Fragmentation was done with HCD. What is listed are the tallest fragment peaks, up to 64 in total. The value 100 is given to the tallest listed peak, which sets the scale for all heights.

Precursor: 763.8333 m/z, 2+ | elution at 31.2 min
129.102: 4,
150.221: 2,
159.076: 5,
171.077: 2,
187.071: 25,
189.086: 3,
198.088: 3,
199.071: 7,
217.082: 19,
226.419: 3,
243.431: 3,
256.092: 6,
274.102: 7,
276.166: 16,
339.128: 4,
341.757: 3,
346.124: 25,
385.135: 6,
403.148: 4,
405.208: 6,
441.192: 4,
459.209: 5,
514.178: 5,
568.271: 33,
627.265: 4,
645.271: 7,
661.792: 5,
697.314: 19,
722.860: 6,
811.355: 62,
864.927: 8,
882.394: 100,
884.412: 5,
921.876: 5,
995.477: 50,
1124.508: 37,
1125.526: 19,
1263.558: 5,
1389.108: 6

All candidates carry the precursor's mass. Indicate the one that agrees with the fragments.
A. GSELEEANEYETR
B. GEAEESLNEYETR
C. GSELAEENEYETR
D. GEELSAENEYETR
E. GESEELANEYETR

E (GESEELANEYETR).

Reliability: near certain, 99%
Annotated peaks: a2 (159.076); b2 (187.071); int ES-CO (189.086); int ES-H2O (199.071); int ES (217.082); b3-H2O (256.092); b3 (274.102); y2 (276.166); int ESE (346.124); b4-H2O (385.135); b4 (403.148); y3 (405.208); int SEEL (459.209); b5-H2O (514.178); y4 (568.271); b6-H2O (627.265); b6 (645.271); y11-H2O++ (661.792); y5 (697.314); y6 (811.355); y7 (882.394); y8 (995.477)